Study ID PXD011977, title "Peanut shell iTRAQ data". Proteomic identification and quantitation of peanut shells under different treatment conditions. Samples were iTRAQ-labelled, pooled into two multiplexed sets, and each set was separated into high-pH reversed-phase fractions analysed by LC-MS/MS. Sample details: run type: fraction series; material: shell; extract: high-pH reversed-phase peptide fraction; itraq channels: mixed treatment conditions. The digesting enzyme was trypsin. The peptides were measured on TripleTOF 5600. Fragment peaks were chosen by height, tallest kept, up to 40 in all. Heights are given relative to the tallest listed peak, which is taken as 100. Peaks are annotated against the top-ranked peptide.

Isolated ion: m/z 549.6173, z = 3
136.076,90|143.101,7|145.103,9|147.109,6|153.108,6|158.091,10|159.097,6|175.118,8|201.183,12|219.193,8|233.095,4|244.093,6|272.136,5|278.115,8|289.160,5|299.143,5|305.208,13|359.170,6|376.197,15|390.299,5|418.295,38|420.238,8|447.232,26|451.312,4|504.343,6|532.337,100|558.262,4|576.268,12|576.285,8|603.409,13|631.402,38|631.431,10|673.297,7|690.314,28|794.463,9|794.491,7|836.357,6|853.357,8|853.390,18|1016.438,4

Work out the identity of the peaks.
| m/z | ion |
|---|---|
| 136.076 | Imm-Y |
| 158.091 | y1-NH3 |
| 175.118 | y1 |
| 244.093 | internal NE |
| 272.136 | y3-NH3 |
| 278.115 | internal YN |
| 289.160 | y3 |
| 359.170 | y4-NH3 |
| 376.197 | y4 |
| 390.299 | a1 |
| 418.295 | b1 |
| 447.232 | y5 |
| 504.343 | a2 |
| 532.337 | b2 |
| 558.262 | y10^2+ |
| 576.268 | y6 |
| 603.409 | a3 |
| 631.402 | b3 |
| 673.297 | y7-NH3 |
| 690.314 | y7 |
| 794.463 | b4 |
| 836.357 | y8-NH3 |
| 853.390 | y8 |
| 1016.438 | y9 |

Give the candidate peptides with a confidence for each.
* (itraq8)-INVYYNEASGGR (99%)

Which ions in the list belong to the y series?
y1, y3, y4, y5, y6, y7, y8, y9 and y10.

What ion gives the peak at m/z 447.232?
m/z 447.232, ion y5, the last 5 residues (ASGGR), charge 1+.